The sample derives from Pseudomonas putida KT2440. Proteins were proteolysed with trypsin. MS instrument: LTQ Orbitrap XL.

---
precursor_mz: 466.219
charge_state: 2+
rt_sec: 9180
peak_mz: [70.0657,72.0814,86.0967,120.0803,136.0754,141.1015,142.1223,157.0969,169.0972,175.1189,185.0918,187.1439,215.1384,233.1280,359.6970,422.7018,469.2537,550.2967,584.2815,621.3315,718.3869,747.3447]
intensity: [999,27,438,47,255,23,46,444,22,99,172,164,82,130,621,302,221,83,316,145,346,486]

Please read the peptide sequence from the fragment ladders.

For precursor m/z 466.219 and charge 2+: neutral mass 930.423 Da.

Take water plus a proton (19.018) as the start and read the y series from the C-terminus:
y1 175.1189: +156.1011 = R
y3 469.2537: +294.1348 = a mass that would fit F + F
y4 584.2815: +115.0278 = D
y5 747.3447: +163.0632 = Y
Remainder from the last y ion to MH+: 184.09 = a gap that may be P + S (this step gives no order)

So far the sequence reads <gap 184.09>YD<gap 294.1348>R, with masses in place of the unread parts.

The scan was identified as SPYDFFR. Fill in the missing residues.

184.09 = SP (calculated 184.085)
294.1348 = FF (calculated 294.137)
Peptide mass: 930.424 Da (calculated).

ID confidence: 99%
Peak annotations: 70.07 Imm-P; 120.08 Imm-F; 136.08 Imm-Y; 157.10 a2; 175.12 y1; 185.09 b2; 422.70 y6^2; 469.25 y3; 584.28 y4; 747.34 y5